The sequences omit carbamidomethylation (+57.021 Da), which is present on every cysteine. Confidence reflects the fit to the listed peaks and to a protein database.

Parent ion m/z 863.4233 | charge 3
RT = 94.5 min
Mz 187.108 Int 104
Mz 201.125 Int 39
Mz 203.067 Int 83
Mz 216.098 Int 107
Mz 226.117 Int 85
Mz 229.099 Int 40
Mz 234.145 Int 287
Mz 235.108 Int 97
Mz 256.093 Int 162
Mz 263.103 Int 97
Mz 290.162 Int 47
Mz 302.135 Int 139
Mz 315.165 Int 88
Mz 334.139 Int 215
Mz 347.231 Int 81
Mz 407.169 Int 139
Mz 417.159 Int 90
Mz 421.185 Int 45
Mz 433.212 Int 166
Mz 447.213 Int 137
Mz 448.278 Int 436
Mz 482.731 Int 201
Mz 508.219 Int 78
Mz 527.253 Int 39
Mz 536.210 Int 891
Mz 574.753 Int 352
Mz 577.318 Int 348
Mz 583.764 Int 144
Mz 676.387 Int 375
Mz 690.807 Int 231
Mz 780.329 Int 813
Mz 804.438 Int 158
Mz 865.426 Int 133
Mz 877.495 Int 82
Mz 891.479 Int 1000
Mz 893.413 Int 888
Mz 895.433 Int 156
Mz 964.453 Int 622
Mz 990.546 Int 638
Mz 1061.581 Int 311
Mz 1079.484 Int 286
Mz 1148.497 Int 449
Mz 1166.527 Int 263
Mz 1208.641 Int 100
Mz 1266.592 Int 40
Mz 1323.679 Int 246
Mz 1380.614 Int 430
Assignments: 187.11: SV internal, 201.13: LS internal, 203.07: DS internal, 216.10: SQ internal, 234.15: y2, 235.11: DF-CO internal, 263.10: DF internal, 302.14: DSV internal, 315.17: VSQ internal, 334.14: DFA internal, 347.23: y3, 407.17: b4, 417.16: DSVD internal, 421.19: GPHE internal, 447.21: b8++, 448.28: y4, 482.73: b9++, 508.22: a5, 536.21: b5, 574.75: b11-H2O++, 577.32: y5, 583.76: b11++, 676.39: y6, 690.81: b13++, 780.33: b7, 804.44: y7, 865.43: a8, 891.48: y8, 893.41: b8, 964.45: b9, 990.55: y9, 1061.58: y10, 1079.48: b10, 1148.50: b11-H2O, 1166.53: b11, 1208.64: y11, 1323.68: y12, 1380.61: b13
Assignment: DGPHEPFIADSVDFAVSQVETLSK (0.99)
Modifications: none; Molecular formula: C115H174N28O40; Share of listed intensity explained: 93%; Bonds covered: 18 of 23; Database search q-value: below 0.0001; Measured neutral mass: 2587.248 Da

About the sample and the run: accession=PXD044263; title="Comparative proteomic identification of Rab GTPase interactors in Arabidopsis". Origin (species): Arabidopsis thaliana. Conditions of this sample: strain: Col-0; material: roots; treatment: naphthyl acetic acid; dose: 5 µM; time: 3 days after treatment (17 days growth); medium: 0.3x Murashige and Skoog, 1% sucrose, liquid; extract: anti-GFP co-immunoprecipitation of crosslinked microsomes. The peptides result from digestion with trypsin. Acquisition instrument: Q Exactive.